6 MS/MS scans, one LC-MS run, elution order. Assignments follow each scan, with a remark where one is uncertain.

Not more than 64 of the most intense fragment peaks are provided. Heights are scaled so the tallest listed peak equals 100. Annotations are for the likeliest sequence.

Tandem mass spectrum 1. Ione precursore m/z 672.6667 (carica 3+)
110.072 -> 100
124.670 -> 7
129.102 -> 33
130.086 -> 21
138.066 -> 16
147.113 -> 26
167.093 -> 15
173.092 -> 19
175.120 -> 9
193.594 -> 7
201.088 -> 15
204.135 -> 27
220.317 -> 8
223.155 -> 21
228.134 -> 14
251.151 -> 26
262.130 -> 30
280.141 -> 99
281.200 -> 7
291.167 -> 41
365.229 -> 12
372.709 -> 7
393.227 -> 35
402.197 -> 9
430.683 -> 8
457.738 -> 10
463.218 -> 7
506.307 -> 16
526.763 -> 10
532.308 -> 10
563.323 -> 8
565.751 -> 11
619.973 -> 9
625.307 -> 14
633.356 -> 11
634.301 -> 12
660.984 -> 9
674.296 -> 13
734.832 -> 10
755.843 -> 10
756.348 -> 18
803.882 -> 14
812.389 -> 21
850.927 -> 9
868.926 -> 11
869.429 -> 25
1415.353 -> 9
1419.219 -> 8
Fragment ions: 110.072 immonium H; 280.141 b3; 291.167 y3; 393.227 b4; 129.102 y1-H2O; 262.130 b3-H2O; 204.135 y2; 147.113 y1; 251.151 HL internal; 223.155 HL-CO internal; 812.389 y15 2+; 130.086 y1-NH3; 506.307 b5; 625.307 y11-H2O 2+; 228.134 LGG internal; 803.882 y15-NH3 2+; 634.301 y11 2+; 365.229 a4; 633.356 y6; 868.926 y16 2+; 755.843 y14 2+; 457.738 y8 2+; 532.308 y5; 402.197 y4-NH3; 563.323 b6
Proposed peptide: AAHLLGGETDHSH[Carbamidomethyl]TLQSGK, 60%; alternatively AAHLLGGETDH[Carbamidomethyl]SHTLQSGK, 10%; alternatively anything else, 30%

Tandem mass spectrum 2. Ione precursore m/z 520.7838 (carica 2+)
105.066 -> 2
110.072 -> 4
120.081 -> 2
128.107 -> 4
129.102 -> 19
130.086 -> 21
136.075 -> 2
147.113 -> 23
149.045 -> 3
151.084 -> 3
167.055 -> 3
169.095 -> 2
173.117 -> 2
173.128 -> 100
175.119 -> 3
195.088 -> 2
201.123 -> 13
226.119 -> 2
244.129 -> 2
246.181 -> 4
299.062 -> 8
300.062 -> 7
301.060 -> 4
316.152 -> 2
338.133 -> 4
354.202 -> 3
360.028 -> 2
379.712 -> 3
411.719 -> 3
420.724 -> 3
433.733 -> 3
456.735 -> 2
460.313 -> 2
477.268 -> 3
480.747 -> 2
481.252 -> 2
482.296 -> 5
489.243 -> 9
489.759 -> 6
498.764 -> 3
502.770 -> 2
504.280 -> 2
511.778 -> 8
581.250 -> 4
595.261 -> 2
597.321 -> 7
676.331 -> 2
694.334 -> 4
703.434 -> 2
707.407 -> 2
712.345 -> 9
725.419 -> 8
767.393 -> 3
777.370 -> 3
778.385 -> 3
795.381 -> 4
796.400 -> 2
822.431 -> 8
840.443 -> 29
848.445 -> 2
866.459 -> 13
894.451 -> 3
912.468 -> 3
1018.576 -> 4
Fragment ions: 173.128 a2; 840.443 y7; 147.113 y1; 130.086 y1-NH3; 129.102 y1-H2O; 866.459 a8; 201.123 b2; 511.778 p-H2O 2+; 822.431 y7-H2O; 694.334 b6; 246.181 y2; 581.250 b5; 795.381 b7; 338.133 b3; 420.724 y7 2+; 767.393 a7; 777.370 b7-H2O; 894.451 b8; 477.268 y8 2+; 411.719 y7-H2O 2+; 460.313 y4; 244.129 KD internal; 676.331 b6-H2O; 703.434 y6
Proposed peptide: SIDKDLTVK + a sodium ion in place of a proton (+21.982 Da) (site open), 90%

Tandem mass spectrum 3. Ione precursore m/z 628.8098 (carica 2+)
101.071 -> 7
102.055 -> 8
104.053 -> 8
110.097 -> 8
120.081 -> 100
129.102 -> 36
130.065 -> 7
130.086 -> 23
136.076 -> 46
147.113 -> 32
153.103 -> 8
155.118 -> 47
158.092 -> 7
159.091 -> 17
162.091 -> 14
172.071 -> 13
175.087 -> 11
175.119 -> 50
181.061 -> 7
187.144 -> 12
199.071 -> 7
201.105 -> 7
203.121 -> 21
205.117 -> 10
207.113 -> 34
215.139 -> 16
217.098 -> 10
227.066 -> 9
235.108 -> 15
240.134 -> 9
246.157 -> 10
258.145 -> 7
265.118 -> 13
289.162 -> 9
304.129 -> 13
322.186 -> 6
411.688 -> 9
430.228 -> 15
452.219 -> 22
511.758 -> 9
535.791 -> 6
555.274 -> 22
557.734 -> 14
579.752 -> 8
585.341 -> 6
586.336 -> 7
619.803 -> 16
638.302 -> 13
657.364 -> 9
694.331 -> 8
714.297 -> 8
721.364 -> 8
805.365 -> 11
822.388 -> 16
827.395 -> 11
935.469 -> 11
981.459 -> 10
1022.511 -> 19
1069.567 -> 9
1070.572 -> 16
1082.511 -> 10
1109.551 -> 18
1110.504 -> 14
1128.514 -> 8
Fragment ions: 120.081 immonium F; 129.102 y1-H2O; 207.113 a2; 147.113 y1; 130.086 y1-NH3; 555.274 y10 2+; 1022.511 y9; 1109.551 y10; 619.803 p-H2O 2+; 822.388 y7; 430.228 y4; 235.108 b2; 1110.504 b10; 304.129 b3-H2O; 827.395 b7; 805.365 y7-NH3; 935.469 y8; 1082.511 a10; 981.459 b9; 217.098 b2-H2O; 511.758 y9 2+; 694.331 y6; 714.297 b6; 102.055 immonium E; 258.145 y2-H2O; 101.071 immonium Q
Proposed peptide: FSSLQELPGEK + a sodium ion in place of a proton (+21.982 Da) (site open), 90%

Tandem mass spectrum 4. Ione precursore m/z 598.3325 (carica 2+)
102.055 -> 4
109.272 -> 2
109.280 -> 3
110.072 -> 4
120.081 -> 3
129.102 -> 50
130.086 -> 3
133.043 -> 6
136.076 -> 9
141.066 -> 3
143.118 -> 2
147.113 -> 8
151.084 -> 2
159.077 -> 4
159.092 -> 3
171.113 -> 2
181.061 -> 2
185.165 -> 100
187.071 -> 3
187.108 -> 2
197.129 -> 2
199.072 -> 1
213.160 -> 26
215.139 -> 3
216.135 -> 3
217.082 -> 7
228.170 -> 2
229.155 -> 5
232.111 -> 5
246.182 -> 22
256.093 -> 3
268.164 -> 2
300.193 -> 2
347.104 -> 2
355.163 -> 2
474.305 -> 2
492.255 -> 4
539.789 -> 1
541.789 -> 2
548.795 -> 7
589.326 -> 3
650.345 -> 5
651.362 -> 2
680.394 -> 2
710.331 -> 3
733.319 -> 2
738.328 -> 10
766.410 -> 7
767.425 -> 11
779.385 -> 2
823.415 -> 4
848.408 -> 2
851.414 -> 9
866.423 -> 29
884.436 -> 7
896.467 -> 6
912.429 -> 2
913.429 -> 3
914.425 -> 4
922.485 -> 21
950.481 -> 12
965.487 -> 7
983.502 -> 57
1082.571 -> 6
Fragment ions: 185.165 a2; 983.502 y9; 213.160 b2; 246.182 y2; 922.485 a9; 950.481 b9; 767.425 y7; 738.328 b7; 851.414 b8; 217.082 SE internal; 965.487 y9-H2O; 1082.571 y10; 896.467 y8; 229.155 y2-NH3; 823.415 a8; 102.055 immonium E; 159.077 SA internal; 492.255 y9 2+; 141.066 SA-H2O internal; 589.326 p-H2O 2+; 710.331 a7; 541.789 y10 2+; 680.394 y6; 187.108 VS internal; 300.193 b3; 228.170 y2-H2O; 539.789 b10 2+; 199.072 SE-H2O internal
Proposed peptide: LVSESAELVKV with a sodium ion in place of a proton (+21.982 Da); the site is not settled, 90%

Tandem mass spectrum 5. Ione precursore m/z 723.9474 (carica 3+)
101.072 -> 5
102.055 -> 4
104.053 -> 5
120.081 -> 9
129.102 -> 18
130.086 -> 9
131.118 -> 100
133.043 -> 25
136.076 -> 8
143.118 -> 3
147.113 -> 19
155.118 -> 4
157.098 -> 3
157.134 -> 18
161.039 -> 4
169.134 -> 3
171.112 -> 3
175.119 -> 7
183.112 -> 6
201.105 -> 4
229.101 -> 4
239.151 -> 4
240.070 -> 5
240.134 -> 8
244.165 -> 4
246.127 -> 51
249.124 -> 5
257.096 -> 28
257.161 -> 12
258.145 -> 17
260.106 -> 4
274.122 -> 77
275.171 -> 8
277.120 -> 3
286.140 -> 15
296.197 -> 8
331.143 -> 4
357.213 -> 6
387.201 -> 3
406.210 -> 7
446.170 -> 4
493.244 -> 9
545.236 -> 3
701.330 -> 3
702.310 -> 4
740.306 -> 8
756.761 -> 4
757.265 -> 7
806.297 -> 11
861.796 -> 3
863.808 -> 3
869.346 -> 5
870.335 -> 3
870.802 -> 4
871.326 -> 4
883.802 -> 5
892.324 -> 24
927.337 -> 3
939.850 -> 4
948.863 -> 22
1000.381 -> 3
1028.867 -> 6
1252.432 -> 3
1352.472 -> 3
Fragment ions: 274.122 b2; 246.127 a2; 133.043 immonium C(cam); 892.324 y15 2+; 948.863 y16 2+; 147.113 y1; 129.102 y1-H2O; 258.145 y2-NH3; 286.140 LGD internal; 257.161 y2-H2O; 806.297 y13 2+; 130.086 y1-NH3; 493.244 y4; 275.171 y2; 740.306 y6; 406.210 y3; 1028.867 y17 2+; 101.072 immonium Q; 869.346 y7; 883.802 y15-NH3 2+; 104.053 immonium M; 102.055 immonium E; 260.106 VC[Carbamidomethyl] internal; 446.170 C[Carbamidomethyl]LGD internal; 939.850 y16-H2O 2+; 331.143 C[Carbamidomethyl]LG internal; 756.761 y12 2+; 387.201 b3; 1352.472 y11; 863.808 y14 2+; 143.118 LG-CO internal; 171.112 LG internal
Proposed peptide: LC[Carbamidomethyl]LGDVC[Carbamidomethyl]TC[Carbamidomethyl]AEESC[Carbamidomethyl]SMQK, carrying a sodium ion in place of a proton (+21.982 Da) at an undetermined site, 90%

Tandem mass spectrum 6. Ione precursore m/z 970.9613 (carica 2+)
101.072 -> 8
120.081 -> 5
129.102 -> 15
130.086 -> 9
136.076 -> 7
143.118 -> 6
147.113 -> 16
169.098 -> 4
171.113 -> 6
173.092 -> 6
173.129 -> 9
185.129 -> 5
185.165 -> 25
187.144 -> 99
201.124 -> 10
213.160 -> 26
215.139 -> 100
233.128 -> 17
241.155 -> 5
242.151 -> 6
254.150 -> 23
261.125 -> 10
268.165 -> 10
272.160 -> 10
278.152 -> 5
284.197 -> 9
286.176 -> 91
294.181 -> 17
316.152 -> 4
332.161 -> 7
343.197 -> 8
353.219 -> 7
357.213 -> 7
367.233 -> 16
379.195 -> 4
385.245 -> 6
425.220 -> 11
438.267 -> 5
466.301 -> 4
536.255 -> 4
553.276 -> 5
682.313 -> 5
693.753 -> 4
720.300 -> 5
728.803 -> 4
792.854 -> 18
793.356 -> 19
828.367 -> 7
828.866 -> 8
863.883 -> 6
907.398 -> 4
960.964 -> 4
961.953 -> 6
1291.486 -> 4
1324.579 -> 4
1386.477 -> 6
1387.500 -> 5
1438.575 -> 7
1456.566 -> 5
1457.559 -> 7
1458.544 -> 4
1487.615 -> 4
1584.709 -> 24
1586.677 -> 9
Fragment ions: 215.139 b2; 187.144 a2; 286.176 b3; 1584.709 y12; 793.356 y12 2+ isotope; 792.854 y12 2+; 294.181 y2; 233.128 PY-CO internal; 147.113 y1; 129.102 y1-H2O; 425.220 y3; 268.165 b3-H2O; 261.125 PY internal; 130.086 y1-NH3; 828.866 y13 2+ isotope; 101.072 immonium Q; 353.219 LAAP internal; 332.161 APY internal; 357.213 b4; 136.076 immonium Y; 828.367 y13 2+; 863.883 y14 2+; 961.953 p-H2O 2+; 682.313 y5; 553.276 y4; 185.129 LA internal; 120.081 immonium F; 169.098 AP internal; 1324.579 y10; 536.255 y4-NH3
Proposed peptide: TLAAPYAEEYKEQMFK with a sodium ion in place of a proton (+21.982 Da) (unlocalised), 90%

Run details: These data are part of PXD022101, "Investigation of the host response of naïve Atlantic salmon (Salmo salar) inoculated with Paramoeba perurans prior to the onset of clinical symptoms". The origin of the sample is Salmo salar. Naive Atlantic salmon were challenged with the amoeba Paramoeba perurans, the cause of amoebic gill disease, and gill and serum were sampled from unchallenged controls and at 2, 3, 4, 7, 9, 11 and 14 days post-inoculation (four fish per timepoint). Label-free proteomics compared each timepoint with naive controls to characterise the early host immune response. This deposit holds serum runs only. Experimental condition: material: blood serum. Digestion protease: trypsin. Instrument: Q Exactive; fragmentation: HCD.